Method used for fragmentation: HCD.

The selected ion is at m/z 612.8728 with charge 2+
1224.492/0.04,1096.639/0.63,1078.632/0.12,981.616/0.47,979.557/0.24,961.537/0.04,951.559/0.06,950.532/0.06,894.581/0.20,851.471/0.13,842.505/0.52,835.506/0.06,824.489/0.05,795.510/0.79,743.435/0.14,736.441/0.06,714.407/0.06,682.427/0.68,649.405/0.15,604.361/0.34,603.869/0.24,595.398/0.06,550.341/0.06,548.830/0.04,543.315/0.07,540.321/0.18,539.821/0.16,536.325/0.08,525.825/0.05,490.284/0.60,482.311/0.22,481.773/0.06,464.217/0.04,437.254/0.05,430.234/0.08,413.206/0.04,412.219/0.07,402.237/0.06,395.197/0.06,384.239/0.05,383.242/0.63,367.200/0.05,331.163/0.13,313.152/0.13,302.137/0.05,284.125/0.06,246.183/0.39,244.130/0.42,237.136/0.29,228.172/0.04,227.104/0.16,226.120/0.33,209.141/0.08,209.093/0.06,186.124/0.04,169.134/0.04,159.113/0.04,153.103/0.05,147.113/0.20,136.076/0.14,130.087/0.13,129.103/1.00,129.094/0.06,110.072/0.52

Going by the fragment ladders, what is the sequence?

Precursor neutral mass is 1223.731 Da (m/z 612.8728, charge state 2+).

Reading from the C-terminal end, the y series starts at water plus a proton (19.018):
y1 147.113: +128.095 = K
y2 246.183: +99.070 = V
y3 383.242: +137.059 = H
y4 482.311: +99.069 = V
y5 595.398: +113.087 = L/I
y6 682.427: +87.029 = S
y7 795.510: +113.083 = L/I
y8 894.581: +99.071 = V
y9 981.616: +87.035 = S
y10 1096.639: +115.023 = D
From the end of the y ladder to the whole peptide (MH+): 128.10 = K

b series (read from the N-terminus; start 1.007, a proton):
b2 244.130: +243.123 = possibly D + K, or R + S
b3 331.163: +87.033 = S
b4 430.234: +99.071 = V
b5 543.315: +113.081 = L/I
b7 743.435: +200.120 = possibly L/I + S, or T + V
b8 842.505: +99.070 = V
b9 979.557: +137.052 = H
b10 1078.632: +99.075 = V
Going from the last b ion to the whole peptide (MH+ minus water): 128.10 = K

Peptide: KDSVLSLVHVK | calculated mass: 1223.724 Da. The masses do not tell L from I, so that choice is not read from the ladders.

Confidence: 99%
Fragment matches:
ion	m/z
immonium H	110.072
y1-H2O	129.103
y1-NH3	130.087
y1	147.113
internal VH-CO	209.141
b2-H2O	226.120
b2-NH3	227.104
y2-H2O	228.172
internal VH	237.136
b2	244.130
y2	246.183
internal DSV-H2O	284.125
internal DSV	302.137
b3-H2O	313.152
b3	331.163
y3	383.242
a4	402.237
b4-H2O	412.219
b4-NH3	413.206
b4	430.234
internal SLVH	437.254
b9-NH3^2	481.773
y4	482.311
b9^2	490.284
b10^2	539.821
b10^2+i	540.321
b5	543.315
y10^2	548.830
y5	595.398
parent-H2O^2	603.869
parent-NH3^2	604.361
y6	682.427
b7	743.435
y7	795.510
b8-H2O	824.489
b8	842.505
y8	894.581
b9-H2O	961.537
b9	979.557
y9	981.616
b10	1078.632
y10	1096.639